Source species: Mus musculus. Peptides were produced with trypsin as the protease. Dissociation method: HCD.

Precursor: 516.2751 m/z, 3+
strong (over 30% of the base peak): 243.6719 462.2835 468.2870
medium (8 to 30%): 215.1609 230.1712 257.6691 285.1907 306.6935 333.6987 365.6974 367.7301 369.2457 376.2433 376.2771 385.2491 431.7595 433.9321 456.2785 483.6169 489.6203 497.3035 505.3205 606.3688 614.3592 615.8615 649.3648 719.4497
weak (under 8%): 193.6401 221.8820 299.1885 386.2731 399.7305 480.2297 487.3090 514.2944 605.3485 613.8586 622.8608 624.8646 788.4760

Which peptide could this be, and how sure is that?
(+229.16)-RQM(+15.99)S(+79.97)LTEK(+229.16) (prob. 0.99)

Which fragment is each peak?
b1(2+) 193.64, tag ion 230.17, b2(2+) 257.67, b4-H3PO4(2+) 365.70, y1 376.28, b1 386.27, p-H3PO4(3+) 483.62, y2-H2O 487.31, b2-NH3 497.30, y2 505.32, y3 606.37, y4 719.45, y5-H3PO4 788.48

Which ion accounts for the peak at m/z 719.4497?
m/z 719.4497 corresponds to y4, i.e. the last 4 residues (LTEK), charge 1+.

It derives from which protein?
Disabled homolog 2-interacting protein (Dab2ip, Q3UHC7), residues 892 to 899.

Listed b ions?
b1 and b2.

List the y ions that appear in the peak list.
y1, y2, y3 and y4.